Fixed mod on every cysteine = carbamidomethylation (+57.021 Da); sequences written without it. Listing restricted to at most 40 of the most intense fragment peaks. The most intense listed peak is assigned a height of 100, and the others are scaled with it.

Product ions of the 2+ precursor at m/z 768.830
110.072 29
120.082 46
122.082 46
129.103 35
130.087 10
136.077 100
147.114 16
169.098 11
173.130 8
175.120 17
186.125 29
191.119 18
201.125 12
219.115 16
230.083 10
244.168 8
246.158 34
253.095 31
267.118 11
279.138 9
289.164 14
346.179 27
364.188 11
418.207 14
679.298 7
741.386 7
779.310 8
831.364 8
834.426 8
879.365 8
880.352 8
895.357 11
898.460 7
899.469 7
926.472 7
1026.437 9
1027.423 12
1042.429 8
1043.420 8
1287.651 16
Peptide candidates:
- LSYMFTDM(+15.99)NEGGR, 0.70
- LSYM(+15.99)FTDMNEGGR, 0.30
Protein match: Putative vitellogenin-1 (A0A4D5RGV6) | Location: 315-327
Assignments (first sequence): [(175.120, "y1"), (289.164, "y3"), (418.207, "y4"), (895.357, "y8"), (1042.429, "y9"), (201.125, "b2"), (364.188, "b3"), (831.364, "y8-64"), (346.179, "b3-18"), (173.130, "a2"), (120.082, "immonium F"), (136.077, "immonium Y")]

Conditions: The study covers Ixodes scapularis and Oryctolagus cuniculus. Conditions of this sample: extract: urea protein extract, trypsin digest. Cleaved with trypsin. The experiment used Q Exactive HF as its mass spectrometer.